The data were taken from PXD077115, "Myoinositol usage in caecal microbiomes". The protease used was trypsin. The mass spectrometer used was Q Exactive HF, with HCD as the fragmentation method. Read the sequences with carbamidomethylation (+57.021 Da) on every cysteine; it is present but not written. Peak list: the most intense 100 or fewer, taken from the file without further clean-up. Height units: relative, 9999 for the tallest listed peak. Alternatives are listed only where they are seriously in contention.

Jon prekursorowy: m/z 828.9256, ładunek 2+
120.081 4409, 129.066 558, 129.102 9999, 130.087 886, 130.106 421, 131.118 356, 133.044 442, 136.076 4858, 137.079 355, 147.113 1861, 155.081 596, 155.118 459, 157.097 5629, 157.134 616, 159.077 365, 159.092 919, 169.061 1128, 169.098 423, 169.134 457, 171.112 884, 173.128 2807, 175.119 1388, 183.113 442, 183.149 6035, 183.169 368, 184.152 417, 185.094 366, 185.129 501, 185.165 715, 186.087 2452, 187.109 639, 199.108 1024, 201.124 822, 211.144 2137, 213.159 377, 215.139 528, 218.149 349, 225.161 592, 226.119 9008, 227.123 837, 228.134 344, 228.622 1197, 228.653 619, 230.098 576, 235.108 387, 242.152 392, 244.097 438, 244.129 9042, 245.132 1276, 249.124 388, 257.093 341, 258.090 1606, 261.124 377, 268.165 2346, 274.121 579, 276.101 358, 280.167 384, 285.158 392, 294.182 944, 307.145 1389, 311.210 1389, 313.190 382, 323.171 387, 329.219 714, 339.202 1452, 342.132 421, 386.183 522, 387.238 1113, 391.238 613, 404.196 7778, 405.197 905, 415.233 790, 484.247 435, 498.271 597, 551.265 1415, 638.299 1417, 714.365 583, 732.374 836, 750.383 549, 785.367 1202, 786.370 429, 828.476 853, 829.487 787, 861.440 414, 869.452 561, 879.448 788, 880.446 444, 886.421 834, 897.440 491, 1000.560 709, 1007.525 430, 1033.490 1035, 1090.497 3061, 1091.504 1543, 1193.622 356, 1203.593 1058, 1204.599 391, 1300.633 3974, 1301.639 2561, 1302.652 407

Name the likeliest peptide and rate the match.
GVSLPLGFTFSFPCK, probability 99%

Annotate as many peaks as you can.
mz,ion
147.113,y1
307.145,y2
404.196,y3
551.265,y4
638.299,y5
785.367,y6
886.421,y7
1033.490,y8
1090.497,y9
1203.593,y10
1300.633,y11
157.097,b2
244.129,b3
130.087,y1-NH3
386.183,y3-H2O
226.119,b3-H2O
339.202,b4-H2O
129.102,a2
169.098,int(VS-H2O)
171.112,int(LG)
173.128,int(SL-CO)
183.113,int(SL-H2O)
183.149,int(LP-CO)
187.109,int(VS)
201.124,int(SL)
211.144,int(LP)
230.098,int(PC-CO)
235.108,int(FS)
249.124,int(FT)
258.090,int(PC)
268.165,int(PLG)
415.233,int(PLGF)
120.081,imm F
133.044,imm C(cam)
130.106,a2 13C
184.152,int(LP-CO) 13C
227.123,b3-H2O 13C
245.132,b3 13C
405.197,y3 13C
786.370,y6 13C
1091.504,y9 13C
1204.599,y10 13C
1301.639,y11 13C
1302.652,y11 13C2

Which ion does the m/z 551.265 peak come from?
m/z 551.265 corresponds to y4, i.e. the last 4 residues (FPCK), charge 1+.

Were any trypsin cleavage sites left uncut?
No, none.

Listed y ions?
y1, y2, y3, y4, y5, y6, y7, y8, y9, y10 and y11.

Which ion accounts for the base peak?
m/z: 129.102 | Ion: a2 | Description: the first 2 residues (GV), charge 1+, minus CO